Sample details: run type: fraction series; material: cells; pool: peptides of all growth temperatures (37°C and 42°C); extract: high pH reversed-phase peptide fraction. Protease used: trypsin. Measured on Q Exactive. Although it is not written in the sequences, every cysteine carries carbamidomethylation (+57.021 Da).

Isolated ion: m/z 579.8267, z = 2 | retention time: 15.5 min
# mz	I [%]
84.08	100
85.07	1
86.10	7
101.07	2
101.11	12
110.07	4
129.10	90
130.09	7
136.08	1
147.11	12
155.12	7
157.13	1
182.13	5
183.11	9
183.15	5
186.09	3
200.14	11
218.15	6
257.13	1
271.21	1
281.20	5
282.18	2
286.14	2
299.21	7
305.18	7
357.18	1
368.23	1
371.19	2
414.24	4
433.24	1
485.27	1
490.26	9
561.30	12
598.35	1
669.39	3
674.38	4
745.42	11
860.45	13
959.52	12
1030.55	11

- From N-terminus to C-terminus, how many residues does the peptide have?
  Number of residues: 12.

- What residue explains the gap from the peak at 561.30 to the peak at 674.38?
  The two peaks differ by 113.08; this matches leucine or isoleucine (L/I), residue mass 113.08.

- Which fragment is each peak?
  * 84.08 = K-NH3 immonium
* 86.10 = L/I immonium
* 101.07 = Q immonium
* 101.11 = a1
* 129.10 = y1-H2O
* 130.09 = y1-NH3
* 147.11 = y1
* 182.13 = b2-H2O
* 183.11 = b2-NH3
* 186.09 = internal-GQ
* 200.14 = b2
* 218.15 = y2
* 257.13 = internal-AGQ
* 271.21 = a3
* 281.20 = b3-H2O
* 282.18 = b3-NH3
* 286.14 = internal-AVD
* 299.21 = b3
* 305.18 = y3
* 357.18 = internal-AVDA
* 371.19 = internal-DALA
* 414.24 = b4
* 433.24 = y4
* 485.27 = b5
* 490.26 = y5
* 561.30 = y6
* 669.39 = b7
* 674.38 = y7
* 745.42 = y8
* 860.45 = y9
* 959.52 = y10
* 1030.55 = y11

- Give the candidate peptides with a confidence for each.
  KAVDALAGQSAK, probability 0.99

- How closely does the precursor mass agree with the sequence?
  The calculated m/z comes out at 579.8275, for an error of -1.4 ppm.